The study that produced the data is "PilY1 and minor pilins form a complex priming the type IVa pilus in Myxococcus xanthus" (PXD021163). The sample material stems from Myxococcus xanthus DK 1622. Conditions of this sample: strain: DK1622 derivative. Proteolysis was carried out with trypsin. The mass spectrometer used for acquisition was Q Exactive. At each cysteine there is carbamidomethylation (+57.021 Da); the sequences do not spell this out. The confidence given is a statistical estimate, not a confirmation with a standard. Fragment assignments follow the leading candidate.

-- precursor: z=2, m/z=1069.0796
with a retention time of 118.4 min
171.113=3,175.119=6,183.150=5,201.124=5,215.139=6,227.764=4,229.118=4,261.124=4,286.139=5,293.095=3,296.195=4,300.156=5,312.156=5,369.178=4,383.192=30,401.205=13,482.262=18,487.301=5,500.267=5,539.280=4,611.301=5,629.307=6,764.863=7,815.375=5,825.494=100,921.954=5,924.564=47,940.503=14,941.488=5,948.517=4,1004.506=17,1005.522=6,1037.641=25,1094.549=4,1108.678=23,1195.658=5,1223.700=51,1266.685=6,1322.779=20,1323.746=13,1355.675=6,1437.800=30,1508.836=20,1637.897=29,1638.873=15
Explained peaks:
int. AV	171.113
y1	175.119
int. TV	201.124
int. LT	215.139
int. DL	229.118
int. ADV	286.139
b3	300.156
b4-H2O	383.192
b4	401.205
b5-H2O	482.262
y5	487.301
b5	500.267
b6-H2O	611.301
b6	629.307
b8	815.375
y9	825.494
y10	924.564
y11	1037.641
y12	1108.678
y13	1223.700
y14	1322.779
y15	1437.800
y16	1508.836
y17	1637.897
Candidate: ADLTVEADVDALVPAAVAALGR
Certainty: confident
Other contenders: -
Elemental formula: C93H157N25O32 | Calculated monoisotopic mass: 2136.1426 Da | Share of listed intensity explained: 77% | Backbone bonds with an ion: 13 of 21 | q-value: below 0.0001 | Protein match: NAD dependent epimerase/dehydratase family protein (MXAN_4370, Q1D480) | Location: 59-80 | Protein's organism: Myxococcus xanthus | Order taken from the database: A1-L3, P14-V17, A18-G21